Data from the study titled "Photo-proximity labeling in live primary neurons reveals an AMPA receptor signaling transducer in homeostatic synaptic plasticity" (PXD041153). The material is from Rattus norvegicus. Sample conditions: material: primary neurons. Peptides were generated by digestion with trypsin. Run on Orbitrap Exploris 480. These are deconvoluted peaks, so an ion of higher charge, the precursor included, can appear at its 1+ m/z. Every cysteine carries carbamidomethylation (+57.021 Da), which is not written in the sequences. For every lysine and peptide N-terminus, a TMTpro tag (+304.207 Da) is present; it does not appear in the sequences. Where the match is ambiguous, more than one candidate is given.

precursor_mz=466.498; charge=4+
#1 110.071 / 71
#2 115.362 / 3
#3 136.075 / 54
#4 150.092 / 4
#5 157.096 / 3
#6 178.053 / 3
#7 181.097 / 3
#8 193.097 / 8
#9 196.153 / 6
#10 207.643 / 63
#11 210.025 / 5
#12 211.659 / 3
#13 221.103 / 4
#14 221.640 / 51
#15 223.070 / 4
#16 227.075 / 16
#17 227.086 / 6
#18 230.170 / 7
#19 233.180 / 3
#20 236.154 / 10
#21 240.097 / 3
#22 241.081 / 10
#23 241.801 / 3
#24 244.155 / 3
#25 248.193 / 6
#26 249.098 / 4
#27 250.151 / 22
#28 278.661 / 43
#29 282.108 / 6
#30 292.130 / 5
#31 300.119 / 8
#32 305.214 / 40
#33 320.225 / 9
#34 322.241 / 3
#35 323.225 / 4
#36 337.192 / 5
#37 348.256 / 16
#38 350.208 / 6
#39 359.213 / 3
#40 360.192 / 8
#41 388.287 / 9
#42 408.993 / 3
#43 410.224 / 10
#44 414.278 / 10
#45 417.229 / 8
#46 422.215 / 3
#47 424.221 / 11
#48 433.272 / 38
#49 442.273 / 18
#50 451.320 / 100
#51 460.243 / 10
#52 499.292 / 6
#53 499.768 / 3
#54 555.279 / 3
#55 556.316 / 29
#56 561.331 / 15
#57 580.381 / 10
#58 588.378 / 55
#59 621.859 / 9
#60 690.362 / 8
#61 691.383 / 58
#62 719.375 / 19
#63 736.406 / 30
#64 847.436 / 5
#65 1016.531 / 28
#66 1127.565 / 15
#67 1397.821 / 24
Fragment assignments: 451.320 is y1 +K, 588.378 is y2 +H, 359.213 is y3++ +E, 460.243 is y5++ +SD, 1016.531 is y6 +P, 442.273 is b1 +H, 221.640 is b1++, 499.292 is b2 +G, 250.151 is b2++, 556.316 is b3 +G, 278.661 is b3++, 719.375 is b4 +Y, 360.192 is b4++, 847.436 is b5 +Q, 424.221 is b5++, 350.208 is y3-H2O++, 499.768 is y6-H2O++, 1127.565 is y7-NH3, 414.278 is a1, 691.383 is a4, 282.108 is int. PSD-H2O, 292.130 is int. YQ, 300.119 is int. PSD, 110.071 is imm H, 136.075 is imm Y, 305.214 is cleaved tag
Peptide: HGGYQPSDEHK
ID confidence: 0.99
Not ruled out: none found
Molecular formula: C69[13C]14H125N19[15N]4O25
Calculated mass: 1861.9568 Da
Explained intensity: 64%
Backbone bonds with an ion: 9 of 10
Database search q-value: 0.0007
Organism: Rattus norvegicus
Observed mass: 1861.963 Da
Stretches of unproven order: S7-D8